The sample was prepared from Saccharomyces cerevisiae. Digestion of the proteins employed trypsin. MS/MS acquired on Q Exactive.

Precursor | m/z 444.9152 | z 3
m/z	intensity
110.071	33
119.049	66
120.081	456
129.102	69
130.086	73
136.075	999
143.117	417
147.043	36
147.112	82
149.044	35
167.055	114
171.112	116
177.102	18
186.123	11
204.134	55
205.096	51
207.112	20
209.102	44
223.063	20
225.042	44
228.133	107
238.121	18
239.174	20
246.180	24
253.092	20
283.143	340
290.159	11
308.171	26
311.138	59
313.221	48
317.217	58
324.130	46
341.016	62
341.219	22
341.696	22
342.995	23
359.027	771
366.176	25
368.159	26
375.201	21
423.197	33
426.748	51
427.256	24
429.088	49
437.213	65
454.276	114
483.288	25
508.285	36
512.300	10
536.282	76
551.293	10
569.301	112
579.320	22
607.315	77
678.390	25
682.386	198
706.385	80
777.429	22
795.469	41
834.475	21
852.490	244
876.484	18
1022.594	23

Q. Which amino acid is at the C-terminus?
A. Lysine, written K.

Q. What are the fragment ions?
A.
y1 +K: 147.112
y2 +V: 246.180
y3 +A: 317.217
y4 +H: 454.276
y5 +D: 569.301
y6 +L: 682.386
y6^2: 341.696
y7 +L: 795.469
y8 +G: 852.490
y8^2: 426.748
y9^2 +L: 483.288
y10 +G: 1022.594
b2 +YF: 311.138
b3 +G: 368.159
y1-H2O: 129.102
y1-NH3: 130.086
y5-H2O: 551.293
y8-H2O: 834.475
a2: 283.143
internal-GL-CO: 143.117
internal-GL: 171.112
internal-FG-CO: 177.102
internal-FG: 205.096
internal-HA: 209.102
internal-GLG: 228.133
internal-DH: 253.092
internal-HAV: 308.171
internal-DHA: 324.130
internal-GLGL: 341.219
internal-LDH: 366.176
internal-FGLG: 375.201
internal-DHAV: 423.197
internal-LDHA: 437.213
H immonium: 110.071
F immonium: 120.081
Y immonium: 136.075

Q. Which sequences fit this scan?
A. YFGLGLLDHAVK 99%

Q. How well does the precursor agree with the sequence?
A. Computed m/z 444.9152, giving 0.0 ppm error.